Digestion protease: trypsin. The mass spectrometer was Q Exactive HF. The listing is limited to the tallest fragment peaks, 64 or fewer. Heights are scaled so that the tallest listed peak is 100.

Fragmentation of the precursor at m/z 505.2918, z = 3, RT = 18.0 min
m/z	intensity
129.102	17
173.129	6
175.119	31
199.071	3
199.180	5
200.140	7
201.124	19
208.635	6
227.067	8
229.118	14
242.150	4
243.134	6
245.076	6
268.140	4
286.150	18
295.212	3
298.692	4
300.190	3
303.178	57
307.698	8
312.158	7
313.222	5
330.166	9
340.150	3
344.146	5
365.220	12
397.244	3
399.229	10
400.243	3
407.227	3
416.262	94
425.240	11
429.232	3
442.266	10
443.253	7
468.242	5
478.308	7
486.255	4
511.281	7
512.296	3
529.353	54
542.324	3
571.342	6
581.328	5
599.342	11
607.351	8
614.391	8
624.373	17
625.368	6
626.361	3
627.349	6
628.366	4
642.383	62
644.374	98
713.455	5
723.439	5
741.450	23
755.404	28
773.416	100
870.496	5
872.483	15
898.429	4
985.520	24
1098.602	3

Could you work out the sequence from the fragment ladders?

The precursor sits at m/z 505.2918 with charge 3+, so the neutral mass is 1512.854 Da.

Reading from the C-terminal end, the y series starts at water plus a proton (19.018):
y1 175.119: +156.101 = R
y2 303.178: +128.059 = Q
y3 416.262: +113.084 = L/I
y5 644.374: +228.112 = a gap consistent with D + L/I, or E + V, or M + P
y6 773.416: +129.042 = E
y7 872.483: +99.067 = V
Subtract the last y ion from the whole peptide (MH+): 641.38 = unidentified residues

For the b series, read from the N-terminus and start from a proton (1.007):
b2 200.140: +199.133 = a gap consistent with A + K
b3 313.222: +113.082 = L/I
b4 442.266: +129.044 = E
b6 642.383: +200.117 = a gap consistent with L/I + S, or T + V
b7 741.450: +99.067 = V
b8 870.496: +129.046 = E
b9 985.520: +115.024 = D
b10 1098.602: +113.082 = L/I
The whole peptide (MH+ - H2O) lies 397.25 above the last b ion, matching unidentified residues

Putting the steps together: [199.133]LE[200.117]VEDLLQR. This is not a full sequence. Any L could be I.

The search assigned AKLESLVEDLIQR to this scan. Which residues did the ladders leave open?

199.133: AK, 199.132 by calculation
200.117: SL, 200.116 by calculation
Total: 1512.851 Da calculated, 1512.854 Da from the precursor.

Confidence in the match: 0.95
Explained peaks:
y6: 773.42
y5: 644.37
y3: 416.26
b6: 642.38
y2: 303.18
y1: 175.12
y6-H2O: 755.40
b9: 985.52
b7: 741.45
internal SL: 201.12
y2-NH3: 286.15
b6-H2O: 624.37
y7: 872.48
internal VE: 229.12
b4-NH3: 425.24
b4: 442.27
internal LES: 330.17
internal ED-H2O: 227.07
a6: 614.39
b2: 200.14
internal LESL: 443.25
internal LES-H2O: 312.16
internal LE: 243.13
internal SL-CO: 173.13
internal ED: 245.08
y3^2+: 208.64
y5-NH3: 627.35
internal VED: 344.15
b8: 870.50
a7: 713.46
b7-H2O: 723.44
b3: 313.22
internal IQ: 242.15
y5-H2O: 626.36
b3-H2O: 295.21
b10: 1098.60
internal SLV: 300.19
internal ESLV: 429.23